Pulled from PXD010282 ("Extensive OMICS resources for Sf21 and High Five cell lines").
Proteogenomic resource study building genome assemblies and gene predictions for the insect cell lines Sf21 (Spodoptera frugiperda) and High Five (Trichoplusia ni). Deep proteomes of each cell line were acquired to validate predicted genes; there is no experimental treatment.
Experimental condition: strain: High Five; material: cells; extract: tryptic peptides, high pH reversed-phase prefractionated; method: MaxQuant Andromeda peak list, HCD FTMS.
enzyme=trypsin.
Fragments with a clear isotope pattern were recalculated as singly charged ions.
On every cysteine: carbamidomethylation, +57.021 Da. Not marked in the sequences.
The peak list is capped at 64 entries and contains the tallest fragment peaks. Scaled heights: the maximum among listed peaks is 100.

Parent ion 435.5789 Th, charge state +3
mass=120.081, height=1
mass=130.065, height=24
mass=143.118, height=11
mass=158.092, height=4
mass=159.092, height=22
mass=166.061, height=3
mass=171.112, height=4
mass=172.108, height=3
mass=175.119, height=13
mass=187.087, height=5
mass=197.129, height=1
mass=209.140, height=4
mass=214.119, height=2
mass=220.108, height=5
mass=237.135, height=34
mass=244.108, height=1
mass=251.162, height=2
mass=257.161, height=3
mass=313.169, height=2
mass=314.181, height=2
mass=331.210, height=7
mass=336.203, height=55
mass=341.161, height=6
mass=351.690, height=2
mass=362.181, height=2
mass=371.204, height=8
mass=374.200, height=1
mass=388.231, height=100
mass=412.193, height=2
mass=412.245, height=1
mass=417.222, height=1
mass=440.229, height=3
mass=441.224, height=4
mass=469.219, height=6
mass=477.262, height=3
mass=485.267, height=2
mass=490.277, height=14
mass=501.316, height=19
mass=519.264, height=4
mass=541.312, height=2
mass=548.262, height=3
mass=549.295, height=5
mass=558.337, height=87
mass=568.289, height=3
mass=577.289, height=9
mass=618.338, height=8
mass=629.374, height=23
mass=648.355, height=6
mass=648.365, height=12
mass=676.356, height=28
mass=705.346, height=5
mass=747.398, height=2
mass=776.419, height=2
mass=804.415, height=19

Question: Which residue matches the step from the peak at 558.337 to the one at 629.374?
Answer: The residue mass of alanine (A) is 71.037, which matches the gap of 71.037.

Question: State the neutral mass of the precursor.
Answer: 1303.715 Da, i.e. (m/z − 1.00728) × 3.

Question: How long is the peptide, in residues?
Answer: Peptide length = 13 residues.

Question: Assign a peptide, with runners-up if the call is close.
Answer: VHVPGWAGLGGVR
Confidence in the match: 0.99

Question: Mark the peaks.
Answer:
- 175.119: y1
- 331.210: y3
- 388.231: y4
- 501.316: y5
- 251.162: y5²⁺
- 558.337: y6
- 629.374: y7
- 485.267: y10²⁺
- 237.135: b2
- 336.203: b3
- 490.277: b5
- 676.356: b6
- 747.398: b7
- 374.200: b7²⁺
- 804.415: b8
- 158.092: y1-NH3
- 257.161: y2-NH3
- 314.181: y3-NH3
- 371.204: y4-NH3
- 541.312: y6-NH3
- 209.140: a2
- 648.365: a6
- 776.419: a8
- 143.118: internal GL-CO
- 171.112: internal GL
- 197.129: internal VP
- 214.119: internal GGV
- 244.108: internal GW
- 341.161: internal PGW
- 440.229: internal VPGW
- 469.219: internal PGWAG
- 159.092: immonium W

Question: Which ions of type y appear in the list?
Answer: y1, y3, y4, y5, y6, y7 and y10.

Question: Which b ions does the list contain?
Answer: b2, b3, b5, b6, b7 and b8.

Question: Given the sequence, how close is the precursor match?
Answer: Theoretical m/z 435.5789; mass error -0.1 ppm.

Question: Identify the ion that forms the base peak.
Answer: m/z 388.231 corresponds to y4, i.e. the last 4 residues (GGVR), charge 1+.